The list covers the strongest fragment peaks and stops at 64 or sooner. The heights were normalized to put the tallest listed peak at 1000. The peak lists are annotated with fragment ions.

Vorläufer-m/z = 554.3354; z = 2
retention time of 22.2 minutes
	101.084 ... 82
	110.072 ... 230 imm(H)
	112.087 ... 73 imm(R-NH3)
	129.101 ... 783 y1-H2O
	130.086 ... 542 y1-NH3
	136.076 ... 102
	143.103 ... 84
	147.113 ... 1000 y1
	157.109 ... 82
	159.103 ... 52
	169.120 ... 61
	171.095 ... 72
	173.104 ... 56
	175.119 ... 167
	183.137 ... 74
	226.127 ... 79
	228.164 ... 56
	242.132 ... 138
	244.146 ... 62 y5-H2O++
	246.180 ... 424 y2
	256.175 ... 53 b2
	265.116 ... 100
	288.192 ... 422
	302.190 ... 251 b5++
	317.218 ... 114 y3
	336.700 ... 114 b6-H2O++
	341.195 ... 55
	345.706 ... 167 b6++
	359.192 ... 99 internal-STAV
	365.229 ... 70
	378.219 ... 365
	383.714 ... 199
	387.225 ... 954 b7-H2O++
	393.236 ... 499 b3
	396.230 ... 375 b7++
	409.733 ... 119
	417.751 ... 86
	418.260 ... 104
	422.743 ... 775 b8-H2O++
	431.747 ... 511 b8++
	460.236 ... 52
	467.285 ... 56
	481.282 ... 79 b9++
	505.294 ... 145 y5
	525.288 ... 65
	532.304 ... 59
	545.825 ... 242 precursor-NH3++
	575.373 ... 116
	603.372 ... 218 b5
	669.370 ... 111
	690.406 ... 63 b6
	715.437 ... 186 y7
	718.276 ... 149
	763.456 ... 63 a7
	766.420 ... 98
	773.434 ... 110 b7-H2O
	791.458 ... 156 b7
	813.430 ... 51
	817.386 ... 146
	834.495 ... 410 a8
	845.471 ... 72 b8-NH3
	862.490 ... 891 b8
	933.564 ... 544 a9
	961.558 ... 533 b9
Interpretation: RVHPISTAVK (0.99)
PTMs: none | Formula: C49H86N16O13 | Theoretical neutral mass: 1106.6560 Da | Precursor mass error: +0.2 ppm | Share of listed intensity explained: 75% | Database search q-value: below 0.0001 | From protein: L-lactate dehydrogenase A chain (LDHA, P00340) | Location: 269-278 | Organism: Gallus gallus | Measured neutral mass: 1106.656 Da | Stretches of unproven order: R1-V2, P4-I5

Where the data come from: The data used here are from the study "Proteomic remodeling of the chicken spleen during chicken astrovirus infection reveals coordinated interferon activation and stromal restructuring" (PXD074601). Sample from Gallus gallus. The sample: strain: specific-pathogen-free White Leghorn; material: spleen; time: 4 days post-infection. Cleaved with trypsin. The spectra were recorded on Q Exactive.